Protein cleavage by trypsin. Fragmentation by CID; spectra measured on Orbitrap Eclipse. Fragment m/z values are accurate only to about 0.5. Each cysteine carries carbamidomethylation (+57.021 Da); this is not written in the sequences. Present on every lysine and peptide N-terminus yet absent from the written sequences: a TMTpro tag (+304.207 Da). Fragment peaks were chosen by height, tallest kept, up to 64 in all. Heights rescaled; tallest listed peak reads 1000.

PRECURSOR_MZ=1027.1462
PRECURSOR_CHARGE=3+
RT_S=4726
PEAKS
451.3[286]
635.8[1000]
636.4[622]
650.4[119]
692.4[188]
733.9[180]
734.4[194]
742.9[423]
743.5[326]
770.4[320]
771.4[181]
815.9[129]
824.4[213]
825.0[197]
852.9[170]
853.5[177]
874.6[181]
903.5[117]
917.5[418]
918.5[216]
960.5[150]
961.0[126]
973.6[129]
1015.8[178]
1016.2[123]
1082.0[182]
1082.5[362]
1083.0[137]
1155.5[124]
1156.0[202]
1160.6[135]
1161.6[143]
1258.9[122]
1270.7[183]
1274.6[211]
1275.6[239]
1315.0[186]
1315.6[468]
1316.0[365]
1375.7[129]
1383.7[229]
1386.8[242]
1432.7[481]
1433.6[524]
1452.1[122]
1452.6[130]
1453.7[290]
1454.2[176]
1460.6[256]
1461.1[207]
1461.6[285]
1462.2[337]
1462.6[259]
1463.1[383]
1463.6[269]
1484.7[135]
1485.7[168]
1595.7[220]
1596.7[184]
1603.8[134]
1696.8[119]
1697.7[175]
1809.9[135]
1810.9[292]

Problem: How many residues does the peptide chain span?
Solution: 22 residues in total.

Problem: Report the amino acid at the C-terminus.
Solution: Arginine, i.e. R.

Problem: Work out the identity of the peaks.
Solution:
y3: 451.3
y6: 770.4
y7: 917.5
y9: 1160.6
y10: 1274.6
y11: 1375.7
y12: 1432.7
y13: 1595.7
y14: 1696.8
y15: 1809.9
b7: 1270.7
b7^2: 635.8
b8: 1383.7
b8^2: 692.4
b9: 1484.7
b9^2: 742.9
b10^2: 824.4
b11^2: 852.9
b12^2: 903.5
b13^2: 960.5
b15^2: 1082.0
b16^2: 1156.0
b19^2: 1315.6
y6 13C: 771.4
y7 13C: 918.5
y12 13C: 1433.6
y13 13C: 1596.7

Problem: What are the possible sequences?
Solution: REQYNCDITYGTNNEFGFDYLR 99%

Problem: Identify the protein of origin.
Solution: Protein translocase subunit SecA (secA, A0A291Q9L4), residues 165 to 186.

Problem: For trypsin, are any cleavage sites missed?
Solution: Cleavage was missed after R1, for a total of 1.

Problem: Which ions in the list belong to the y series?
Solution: y3, y6, y7, y9, y10, y11, y12, y13, y14 and y15.